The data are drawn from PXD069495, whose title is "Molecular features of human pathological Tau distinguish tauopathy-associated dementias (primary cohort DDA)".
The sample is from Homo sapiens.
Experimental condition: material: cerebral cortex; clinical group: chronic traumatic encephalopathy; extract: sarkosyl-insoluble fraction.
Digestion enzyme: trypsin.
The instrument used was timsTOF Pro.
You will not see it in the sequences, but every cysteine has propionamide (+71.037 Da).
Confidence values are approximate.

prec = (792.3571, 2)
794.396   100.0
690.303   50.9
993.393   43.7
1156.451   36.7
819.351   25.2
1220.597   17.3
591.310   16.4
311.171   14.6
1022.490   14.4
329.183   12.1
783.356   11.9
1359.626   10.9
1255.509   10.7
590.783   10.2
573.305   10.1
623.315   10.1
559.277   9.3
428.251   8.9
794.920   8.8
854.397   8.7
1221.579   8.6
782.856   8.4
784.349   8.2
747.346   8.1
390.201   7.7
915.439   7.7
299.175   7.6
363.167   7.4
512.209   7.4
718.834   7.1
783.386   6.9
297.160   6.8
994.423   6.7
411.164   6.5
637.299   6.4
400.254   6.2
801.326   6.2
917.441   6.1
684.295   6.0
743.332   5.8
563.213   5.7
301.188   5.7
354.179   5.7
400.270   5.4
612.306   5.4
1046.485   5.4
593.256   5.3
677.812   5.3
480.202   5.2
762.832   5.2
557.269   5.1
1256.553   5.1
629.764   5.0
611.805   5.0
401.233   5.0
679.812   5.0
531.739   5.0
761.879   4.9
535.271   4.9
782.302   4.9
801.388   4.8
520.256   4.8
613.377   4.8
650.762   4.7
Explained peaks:
a4 301.188
b4-H2O 311.171
b4 329.183
a5 400.254
b5 428.251
b6-H2O 573.305
b6 591.310
y5 593.256
y6 690.303
b7-H2O 747.346
p-H2O(2+) 783.356
y7-H2O 801.326
y7 819.351
y8 993.393
y9 1156.451
y10 1255.509
Sequence: GASIVYCEPSDESR [good]
Elemental formula: C65H102N18O26S
Precursor error: +4.0 ppm
Share of listed intensity explained: 39%
Bonds covered: 6 of 13
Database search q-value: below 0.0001
From protein: Serine racemase (SRR, Q9GZT4)
Protein positions: 122-135
Protein's organism: Homo sapiens
Precursor neutral mass: 1582.700 Da
Cleavage: one end was not made by the enzyme